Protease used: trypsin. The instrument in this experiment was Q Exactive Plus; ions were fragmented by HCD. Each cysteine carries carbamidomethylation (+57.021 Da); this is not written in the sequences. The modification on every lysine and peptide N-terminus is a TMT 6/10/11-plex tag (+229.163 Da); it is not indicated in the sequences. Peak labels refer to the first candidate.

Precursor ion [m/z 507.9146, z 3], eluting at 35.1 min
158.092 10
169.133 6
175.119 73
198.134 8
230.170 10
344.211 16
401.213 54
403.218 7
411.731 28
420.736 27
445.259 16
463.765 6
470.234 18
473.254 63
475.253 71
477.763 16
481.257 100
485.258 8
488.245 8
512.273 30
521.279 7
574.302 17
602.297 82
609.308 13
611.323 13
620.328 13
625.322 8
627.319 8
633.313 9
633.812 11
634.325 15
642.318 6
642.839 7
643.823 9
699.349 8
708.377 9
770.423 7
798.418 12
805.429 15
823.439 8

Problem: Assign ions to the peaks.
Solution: y1+ +R 175.119, y3+ +PE 401.213, b1+ +N 344.211, b2+ +E 473.254, b3+ +E 602.297, b4+ +P 699.349, b5+ +V 798.418, b6++ +R 477.763, y1-NH3+ 158.092, y4-H3PO4+ 470.234, y7-H3PO4++ 411.731, b7-H3PO4++ 512.273, b9-H3PO4++ 625.322, a2+ 445.259, a3+ 574.302, a5+ 770.423, prec-H3PO4+++ 475.253, cleaved tag 230.170

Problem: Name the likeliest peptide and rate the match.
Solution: NEEPVRS[Phospho]PER (prob. 0.99)

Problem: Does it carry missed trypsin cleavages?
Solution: 1 missed: after R6.